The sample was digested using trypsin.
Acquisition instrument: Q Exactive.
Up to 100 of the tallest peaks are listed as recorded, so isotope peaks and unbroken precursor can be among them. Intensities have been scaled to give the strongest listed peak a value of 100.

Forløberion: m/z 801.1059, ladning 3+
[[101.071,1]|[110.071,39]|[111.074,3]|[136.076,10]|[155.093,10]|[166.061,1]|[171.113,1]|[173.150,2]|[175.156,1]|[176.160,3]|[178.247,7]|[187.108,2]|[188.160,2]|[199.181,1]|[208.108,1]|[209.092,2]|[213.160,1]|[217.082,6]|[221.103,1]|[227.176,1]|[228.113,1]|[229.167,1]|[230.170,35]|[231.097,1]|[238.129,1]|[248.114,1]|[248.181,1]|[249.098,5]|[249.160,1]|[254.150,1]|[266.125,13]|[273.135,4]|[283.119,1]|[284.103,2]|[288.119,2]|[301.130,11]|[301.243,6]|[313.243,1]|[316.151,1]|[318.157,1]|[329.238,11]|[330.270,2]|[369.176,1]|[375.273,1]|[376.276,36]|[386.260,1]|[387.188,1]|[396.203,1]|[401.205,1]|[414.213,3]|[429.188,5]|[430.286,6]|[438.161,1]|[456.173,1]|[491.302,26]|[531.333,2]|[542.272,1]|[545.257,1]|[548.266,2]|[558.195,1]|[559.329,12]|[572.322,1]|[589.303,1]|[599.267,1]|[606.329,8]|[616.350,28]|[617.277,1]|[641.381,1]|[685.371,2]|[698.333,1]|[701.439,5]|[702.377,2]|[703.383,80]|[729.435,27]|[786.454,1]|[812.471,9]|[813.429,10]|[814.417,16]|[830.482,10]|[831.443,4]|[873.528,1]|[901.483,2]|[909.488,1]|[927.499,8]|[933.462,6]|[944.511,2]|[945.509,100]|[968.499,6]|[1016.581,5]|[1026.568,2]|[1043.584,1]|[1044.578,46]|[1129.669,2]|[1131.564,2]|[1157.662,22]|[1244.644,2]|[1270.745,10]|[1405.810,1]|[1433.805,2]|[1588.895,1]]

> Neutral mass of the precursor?
The calculation (m/z − 1.00728) × 3 returns 2400.296 Da.

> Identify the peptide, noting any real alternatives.
1. [+229.1629]-VTEGLTDVILYHQPDDK[+229.1629] (prob. 0.99)

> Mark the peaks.
376.28 y1; 491.30 y2; 606.33 y3; 703.38 y4; 831.44 y5; 968.50 y6; 1131.56 y7; 1244.64 y8; 329.24 b1; 430.29 b2; 559.33 b3; 616.35 b4; 729.44 b5; 830.48 b6; 945.51 b7; 1044.58 b8; 1157.66 b9; 1270.75 b10; 1433.81 b11; 589.30 y3-NH3; 685.37 y4-H2O; 813.43 y5-H2O; 814.42 y5-NH3; 812.47 b6-H2O; 927.50 b7-H2O; 1026.57 b8-H2O; 301.24 a1; 531.33 a3; 701.44 a5; 1016.58 a8; 1129.67 a9; 1405.81 a11; 171.11 int. GL; 199.18 int. IL-CO; 213.16 int. VI; 217.08 int. TD; 227.18 int. IL; 231.10 int. TE; 238.13 int. HQ-CO; 266.13 int. HQ; 273.14 int. YH-CO; 288.12 int. TEG; 301.13 int. YH; 316.15 int. TDV; 387.19 int. GLTD; 401.21 int. TEGL; 414.21 int. LYH; 429.19 int. YHQ; 456.17 int. QPDD; 542.27 int. LYHQ; 101.07 imm Q; 110.07 imm H; 136.08 imm Y; 230.17 tag ion; 111.07 imm H 13C